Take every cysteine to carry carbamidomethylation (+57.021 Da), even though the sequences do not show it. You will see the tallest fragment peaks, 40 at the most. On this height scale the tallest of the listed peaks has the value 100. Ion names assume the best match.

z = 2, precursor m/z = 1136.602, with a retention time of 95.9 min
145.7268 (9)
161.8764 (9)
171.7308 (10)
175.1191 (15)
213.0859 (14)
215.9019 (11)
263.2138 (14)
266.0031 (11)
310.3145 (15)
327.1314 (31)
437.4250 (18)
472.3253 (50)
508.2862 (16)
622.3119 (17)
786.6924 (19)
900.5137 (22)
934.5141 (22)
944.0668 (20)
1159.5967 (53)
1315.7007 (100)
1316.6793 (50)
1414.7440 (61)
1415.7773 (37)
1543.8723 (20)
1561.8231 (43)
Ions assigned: 175.12 [y1 +R]; 472.33 [y4 +ALL]; 900.51 [y8]; 1159.60 [y11 +GSD]; 1414.74 [y14 +VGV]; 1561.82 [y15 +F]; 213.09 [internal-PD]; 327.13 [internal-PDN]
Plausible peptides:
1. ALSPDNLFVGVGSDEAIDALLR: 90%
Formula: C100H162N26O34 | Intensity explained: 42% | Bond coverage: 6 of 21 | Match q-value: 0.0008 | Source protein: histidinol-phosphate transaminase (MMYC01_201531, A0A175WGW7) | Protein positions: 93-114 | Taxon: Madurella mycetomatis | Residues the ladder does not order: A1-L7, V9-V11, G12-D14, E15-D18, A19-L21

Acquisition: The sample was obtained from Madurella mycetomatis. The protease here was trypsin. Instrument used: Q Exactive. Fragmentation used: HCD.